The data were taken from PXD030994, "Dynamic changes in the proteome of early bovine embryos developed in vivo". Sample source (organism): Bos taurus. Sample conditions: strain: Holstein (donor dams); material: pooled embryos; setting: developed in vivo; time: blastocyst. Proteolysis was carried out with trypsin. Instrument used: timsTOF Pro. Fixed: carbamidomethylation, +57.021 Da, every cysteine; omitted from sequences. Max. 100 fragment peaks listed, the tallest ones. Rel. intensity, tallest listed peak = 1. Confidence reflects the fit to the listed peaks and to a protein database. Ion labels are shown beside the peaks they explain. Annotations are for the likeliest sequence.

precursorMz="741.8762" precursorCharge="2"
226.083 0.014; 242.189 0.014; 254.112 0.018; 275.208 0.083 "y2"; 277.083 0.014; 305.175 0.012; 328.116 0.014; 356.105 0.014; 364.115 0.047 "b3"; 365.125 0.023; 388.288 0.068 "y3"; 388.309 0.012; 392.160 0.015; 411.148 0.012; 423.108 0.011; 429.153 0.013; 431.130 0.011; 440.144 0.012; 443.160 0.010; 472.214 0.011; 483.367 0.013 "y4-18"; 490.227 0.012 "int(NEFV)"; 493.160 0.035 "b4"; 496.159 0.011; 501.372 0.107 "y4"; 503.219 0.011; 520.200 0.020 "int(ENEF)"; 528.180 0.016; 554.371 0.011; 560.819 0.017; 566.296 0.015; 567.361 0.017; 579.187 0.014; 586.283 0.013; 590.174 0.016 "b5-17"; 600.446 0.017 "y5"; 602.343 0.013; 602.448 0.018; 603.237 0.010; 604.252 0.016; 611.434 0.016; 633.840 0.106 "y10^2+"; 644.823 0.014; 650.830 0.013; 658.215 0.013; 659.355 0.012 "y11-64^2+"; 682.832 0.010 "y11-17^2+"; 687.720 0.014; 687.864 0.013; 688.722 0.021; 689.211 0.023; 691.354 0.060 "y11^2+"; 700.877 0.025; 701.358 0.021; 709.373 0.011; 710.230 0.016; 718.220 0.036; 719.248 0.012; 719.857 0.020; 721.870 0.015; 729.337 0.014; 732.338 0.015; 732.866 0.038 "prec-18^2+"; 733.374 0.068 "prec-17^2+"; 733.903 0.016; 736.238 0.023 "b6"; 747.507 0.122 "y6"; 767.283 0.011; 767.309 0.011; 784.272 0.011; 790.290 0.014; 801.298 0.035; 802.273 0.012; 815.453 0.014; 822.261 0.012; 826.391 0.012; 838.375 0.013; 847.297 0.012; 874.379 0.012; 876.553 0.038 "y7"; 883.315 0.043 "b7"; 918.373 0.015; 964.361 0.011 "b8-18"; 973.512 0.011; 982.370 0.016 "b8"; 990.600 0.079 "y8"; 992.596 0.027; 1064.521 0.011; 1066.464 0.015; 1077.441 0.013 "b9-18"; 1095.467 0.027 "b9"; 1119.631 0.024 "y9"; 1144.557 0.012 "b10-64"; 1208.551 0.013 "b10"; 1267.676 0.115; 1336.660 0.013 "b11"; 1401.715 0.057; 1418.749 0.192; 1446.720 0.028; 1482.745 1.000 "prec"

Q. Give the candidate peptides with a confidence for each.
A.
1. TDM[Oxidation]ENEFVIIKK (almost certain)